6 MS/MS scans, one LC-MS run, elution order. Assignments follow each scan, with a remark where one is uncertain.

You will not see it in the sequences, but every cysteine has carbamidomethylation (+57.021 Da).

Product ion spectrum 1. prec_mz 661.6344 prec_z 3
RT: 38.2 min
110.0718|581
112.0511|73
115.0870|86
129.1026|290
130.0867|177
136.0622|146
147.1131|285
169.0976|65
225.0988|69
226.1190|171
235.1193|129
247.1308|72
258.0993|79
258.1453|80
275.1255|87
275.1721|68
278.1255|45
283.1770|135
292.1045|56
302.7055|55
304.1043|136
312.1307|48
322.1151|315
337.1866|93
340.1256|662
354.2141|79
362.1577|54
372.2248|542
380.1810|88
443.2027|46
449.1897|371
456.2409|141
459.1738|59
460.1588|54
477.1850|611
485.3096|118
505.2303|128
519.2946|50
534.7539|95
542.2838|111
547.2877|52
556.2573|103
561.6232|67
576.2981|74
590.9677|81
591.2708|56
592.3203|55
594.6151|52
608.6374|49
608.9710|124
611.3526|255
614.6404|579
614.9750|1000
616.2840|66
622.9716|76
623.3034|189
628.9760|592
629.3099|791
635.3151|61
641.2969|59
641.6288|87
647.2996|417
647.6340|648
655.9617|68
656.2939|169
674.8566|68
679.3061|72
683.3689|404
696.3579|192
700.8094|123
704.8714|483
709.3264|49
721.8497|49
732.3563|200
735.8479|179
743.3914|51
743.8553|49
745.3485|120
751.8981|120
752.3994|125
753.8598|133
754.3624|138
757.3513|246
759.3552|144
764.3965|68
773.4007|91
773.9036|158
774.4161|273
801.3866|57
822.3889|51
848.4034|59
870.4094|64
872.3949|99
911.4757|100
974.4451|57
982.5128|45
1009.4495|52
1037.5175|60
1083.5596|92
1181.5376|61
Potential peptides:
1. DSHHPARTAHYGS[+79.9663]LPQK isolated at M+1	strong, 90%
PTMs: phosphorylation on S13
Molecular formula: C82H125N28O28P
Monoisotopic mass: 1980.8956 Da
Matched intensity: 35%
Protein: Myelin basic protein (MBP, P02686)
Ions assigned:
147.1131: y1+
275.1721: y2+
372.2248: y3+
485.3096: y4+
709.3264: y6+
872.3949: y7+
1009.4495: y8+
505.2303: y8++
1181.5376: y10+
591.2708: y10++
340.1256: b3+
477.1850: b4+
129.1026: y1-H2O+
130.0867: y1-NH3+
258.1453: y2-NH3+
354.2141: y3-H2O+
611.3526: y6-H3PO4+
774.4161: y7-H3PO4+
911.4757: y8-H3PO4+
456.2409: y8-H3PO4++
982.5128: y9-H3PO4+
1083.5596: y10-H3PO4+
542.2838: y10-H3PO4++
322.1151: b3-H2O+
459.1738: b4-H2O+
443.2027: b8-NH3++
312.1307: a3+
449.1897: a4+
362.1577: int. SHH
110.0718: imm. H

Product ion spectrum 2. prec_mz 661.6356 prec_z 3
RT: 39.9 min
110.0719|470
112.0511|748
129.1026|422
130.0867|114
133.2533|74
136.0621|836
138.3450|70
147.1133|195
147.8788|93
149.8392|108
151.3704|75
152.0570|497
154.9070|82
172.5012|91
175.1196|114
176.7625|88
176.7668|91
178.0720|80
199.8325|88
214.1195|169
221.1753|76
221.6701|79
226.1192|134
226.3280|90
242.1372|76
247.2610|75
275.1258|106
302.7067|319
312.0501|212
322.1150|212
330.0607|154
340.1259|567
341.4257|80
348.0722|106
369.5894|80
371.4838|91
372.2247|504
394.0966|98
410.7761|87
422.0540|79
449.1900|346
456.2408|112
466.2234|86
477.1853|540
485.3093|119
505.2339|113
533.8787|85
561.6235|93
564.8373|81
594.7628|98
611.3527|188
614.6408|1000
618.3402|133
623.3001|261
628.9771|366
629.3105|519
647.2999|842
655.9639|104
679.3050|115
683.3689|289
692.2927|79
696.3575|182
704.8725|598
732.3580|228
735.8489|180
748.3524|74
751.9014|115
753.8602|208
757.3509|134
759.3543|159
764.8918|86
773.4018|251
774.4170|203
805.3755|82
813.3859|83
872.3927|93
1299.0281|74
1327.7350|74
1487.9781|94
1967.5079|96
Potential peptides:
1. DSHHPARTAHYGS[+79.9663]LPQK isolated at M+1	strong, 90%
PTMs: phosphorylation on S13
Molecular formula: C82H125N28O28P
Monoisotopic mass: 1980.8956 Da
Matched intensity: 26%
Protein: Myelin basic protein (MBP, P02686)
Ions assigned:
147.1133: y1+
372.2247: y3+
485.3093: y4+
872.3927: y7+
505.2339: y8++
340.1259: b3+
477.1853: b4+
129.1026: y1-H2O+
130.0867: y1-NH3+
611.3527: y6-H3PO4+
774.4170: y7-H3PO4+
456.2408: y8-H3PO4++
813.3859: y14-NH3++
322.1150: b3-H2O+
449.1900: a4+
110.0719: imm. H

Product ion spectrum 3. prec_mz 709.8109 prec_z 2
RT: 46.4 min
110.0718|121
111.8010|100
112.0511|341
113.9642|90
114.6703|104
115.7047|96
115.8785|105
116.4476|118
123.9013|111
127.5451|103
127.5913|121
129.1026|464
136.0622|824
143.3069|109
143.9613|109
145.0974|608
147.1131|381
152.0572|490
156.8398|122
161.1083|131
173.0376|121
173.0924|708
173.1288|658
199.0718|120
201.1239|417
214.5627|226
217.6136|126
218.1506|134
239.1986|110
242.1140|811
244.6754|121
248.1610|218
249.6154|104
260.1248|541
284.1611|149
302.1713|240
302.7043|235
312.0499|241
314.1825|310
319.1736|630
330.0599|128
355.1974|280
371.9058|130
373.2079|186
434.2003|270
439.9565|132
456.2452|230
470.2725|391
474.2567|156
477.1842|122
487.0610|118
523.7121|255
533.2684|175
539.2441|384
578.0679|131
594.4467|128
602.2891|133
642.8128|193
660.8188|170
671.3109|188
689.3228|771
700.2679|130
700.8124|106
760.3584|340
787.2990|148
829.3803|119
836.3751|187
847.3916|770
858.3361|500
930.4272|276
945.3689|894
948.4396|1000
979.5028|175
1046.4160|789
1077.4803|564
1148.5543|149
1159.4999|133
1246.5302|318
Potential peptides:
1. TASLTSASS[+79.9663]VDGSR	very strong, 98%
PTMs: phosphorylation on S9
Molecular formula: C52H92N17O27P
Monoisotopic mass: 1417.6086 Da
Matched intensity: 57%
Protein: Protein NDRG4 (NDRG4, Q9ULP0)
Ions assigned:
319.1736: y3+
434.2003: y4+
533.2684: y5+
700.2679: y6+
787.2990: y7+
858.3361: y8+
945.3689: y9+
1046.4160: y10+
523.7121: y10++
1159.4999: y11+
1246.5302: y12+
173.0924: b2+
260.1248: b3+
373.2079: b4+
474.2567: b5+
602.2891: y6-H3PO4+
689.3228: y7-H3PO4+
760.3584: y8-H3PO4+
847.3916: y9-H3PO4+
948.4396: y10-H3PO4+
1148.5543: y12-H3PO4+
242.1140: b3-H2O+
355.1974: b4-H2O+
456.2452: b5-H2O+
145.0974: a2+
660.8188: precursor-H3PO4++
700.8124: precursor-H2O++
173.1288: int. SL-CO
201.1239: int. SL
284.1611: int. SLT-H2O
302.1713: int. SLT

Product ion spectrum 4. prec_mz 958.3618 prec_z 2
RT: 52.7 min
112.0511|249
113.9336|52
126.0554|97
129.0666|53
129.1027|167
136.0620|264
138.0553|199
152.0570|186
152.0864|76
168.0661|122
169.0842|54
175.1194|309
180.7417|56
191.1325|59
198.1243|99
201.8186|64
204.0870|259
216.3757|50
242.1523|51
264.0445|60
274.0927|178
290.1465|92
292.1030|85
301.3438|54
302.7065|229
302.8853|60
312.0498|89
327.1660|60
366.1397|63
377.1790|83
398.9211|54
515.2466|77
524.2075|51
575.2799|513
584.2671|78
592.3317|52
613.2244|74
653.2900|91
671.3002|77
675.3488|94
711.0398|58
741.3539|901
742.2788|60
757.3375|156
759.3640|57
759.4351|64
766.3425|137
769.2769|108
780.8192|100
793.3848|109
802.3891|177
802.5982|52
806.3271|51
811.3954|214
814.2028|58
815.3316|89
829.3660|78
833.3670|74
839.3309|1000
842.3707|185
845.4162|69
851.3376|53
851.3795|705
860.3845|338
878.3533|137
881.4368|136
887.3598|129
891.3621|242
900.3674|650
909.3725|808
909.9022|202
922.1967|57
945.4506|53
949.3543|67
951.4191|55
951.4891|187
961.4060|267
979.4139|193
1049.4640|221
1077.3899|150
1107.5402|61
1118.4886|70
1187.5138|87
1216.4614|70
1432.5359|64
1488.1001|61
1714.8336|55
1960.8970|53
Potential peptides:
1. TSS[+79.9663]KESS[+79.9663]PIPS[+79.9663]PTSDR	moderate, 75%
2. T[+79.9663]SSKESS[+79.9663]PIPS[+79.9663]PTSDR	very weak, 15%
3. TS[+79.9663]SKESS[+79.9663]PIPS[+79.9663]PTSDR	very weak, 5%
Positional isomers that this scan does not fully resolve.
Protein: Spectrin beta chain, non-erythrocytic 1 (SPTBN1, Q01082)
Ions assigned, assuming the first:
175.1194: y1+
290.1465: y2+
377.1790: y3+
575.2799: y5+
742.2788: y6+
839.3309: y7+
1049.4640: y9+
1216.4614: y10+
1432.5359: y12+
780.8192: y13++
613.2244: b5+
1077.3899: b9+
741.3539: y7-H3PO4+
951.4891: y9-H3PO4+
1118.4886: y10-H3PO4+
815.3316: y14-H3PO4++
515.2466: b5-H3PO4+
769.2769: b7-H3PO4+
979.4139: b9-H3PO4+
909.3725: precursor-H3PO4++
949.3543: precursor-H2O++

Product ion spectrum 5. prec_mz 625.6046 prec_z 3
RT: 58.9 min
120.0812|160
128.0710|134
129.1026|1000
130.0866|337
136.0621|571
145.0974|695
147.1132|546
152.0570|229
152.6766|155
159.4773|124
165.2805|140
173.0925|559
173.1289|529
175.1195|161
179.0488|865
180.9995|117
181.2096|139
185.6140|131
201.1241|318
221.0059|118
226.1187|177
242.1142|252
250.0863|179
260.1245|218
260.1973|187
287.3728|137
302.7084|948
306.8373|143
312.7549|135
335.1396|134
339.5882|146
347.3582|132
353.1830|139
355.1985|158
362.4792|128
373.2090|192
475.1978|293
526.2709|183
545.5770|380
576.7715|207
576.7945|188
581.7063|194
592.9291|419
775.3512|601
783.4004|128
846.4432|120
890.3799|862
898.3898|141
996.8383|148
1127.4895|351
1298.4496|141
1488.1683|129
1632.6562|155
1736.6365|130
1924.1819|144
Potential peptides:
1. TASLTSAS[+79.9663]SVDGSRPQAC	weak, 40%
2. TASLTSASS[+79.9663]VDGSRPQAC	very weak, 30%
3. TASLTS[+79.9663]ASSVDGSRPQAC	very weak, 15%
Positional isomers that this scan does not fully resolve.
Protein: Protein NDRG4 (NDRG4, Q9ULP0)
Ions assigned, assuming the first:
179.0488: y1+
250.0863: y2+
475.1978: y4+
775.3512: y7+
890.3799: y8+
173.0925: b2+
260.1245: b3+
373.2090: b4+
242.1142: b3-H2O+
355.1985: b4-H2O+
145.0974: a2+

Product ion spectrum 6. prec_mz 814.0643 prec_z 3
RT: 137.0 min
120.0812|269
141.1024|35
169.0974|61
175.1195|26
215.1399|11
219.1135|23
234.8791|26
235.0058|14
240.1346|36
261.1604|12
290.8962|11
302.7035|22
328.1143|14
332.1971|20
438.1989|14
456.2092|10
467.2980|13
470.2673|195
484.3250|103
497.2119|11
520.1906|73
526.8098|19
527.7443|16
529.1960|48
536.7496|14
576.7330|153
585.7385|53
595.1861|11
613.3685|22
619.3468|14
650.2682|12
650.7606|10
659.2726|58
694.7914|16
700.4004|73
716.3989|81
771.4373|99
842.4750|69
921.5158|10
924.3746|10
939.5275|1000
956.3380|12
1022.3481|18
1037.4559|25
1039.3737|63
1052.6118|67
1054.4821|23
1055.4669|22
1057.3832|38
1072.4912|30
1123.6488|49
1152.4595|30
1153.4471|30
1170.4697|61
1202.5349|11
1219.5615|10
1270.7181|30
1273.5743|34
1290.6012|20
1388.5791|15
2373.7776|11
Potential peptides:
1. RGSSGSVDET[+79.9663]LFALPAASEPVIR isolated at M+1	moderate, 65%
2. RGSSGS[+79.9663]VDETLFALPAASEPVIR isolated at M+1	very weak, 10%
3. RGS[+79.9663]SGSVDETLFALPAASEPVIR isolated at M+1	very weak, 10%
4. RGSS[+79.9663]GSVDETLFALPAASEPVIR isolated at M+1	very weak, 5%
Positional isomers that this scan does not fully resolve.
Protein: Reticulon-4 (RTN4, Q9NQC3)
Ions assigned, assuming the first:
175.1195: y1+
484.3250: y4+
613.3685: y5+
700.4004: y6+
771.4373: y7+
842.4750: y8+
939.5275: y9+
470.2673: y9++
1052.6118: y10+
526.8098: y10++
1123.6488: y11+
1270.7181: y12+
438.1989: b9++
467.2980: y4-NH3+
921.5158: y9-H2O+
1039.3737: b10-NH3+
520.1906: b10-NH3++
1152.4595: b11-NH3+
576.7330: b11-NH3++
650.2682: b12-NH3++
141.1024: int. PA-CO
169.0974: int. PA
219.1135: int. FA
240.1346: int. PAA
261.1604: int. LF
332.1971: int. LFA
456.2092: int. PAASE
120.0812: imm. F

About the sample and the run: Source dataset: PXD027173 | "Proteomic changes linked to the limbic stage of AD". The sample was prepared from Homo sapiens. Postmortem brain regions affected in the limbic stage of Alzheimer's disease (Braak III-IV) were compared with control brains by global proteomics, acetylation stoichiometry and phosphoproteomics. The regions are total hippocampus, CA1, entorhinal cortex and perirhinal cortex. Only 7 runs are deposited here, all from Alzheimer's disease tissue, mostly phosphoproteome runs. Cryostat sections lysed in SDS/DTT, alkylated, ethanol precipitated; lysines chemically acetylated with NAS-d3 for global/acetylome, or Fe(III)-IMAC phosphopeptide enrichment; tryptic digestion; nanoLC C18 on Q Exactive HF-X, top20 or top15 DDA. The sample: material: brain tissue, hippocampal formation; clinical group: Alzheimer's disease (Braak stage III-IV); extract: Fe(III)-IMAC phosphopeptide enrichment. enzyme=trypsin. The peptide ions were fragmented by HCD.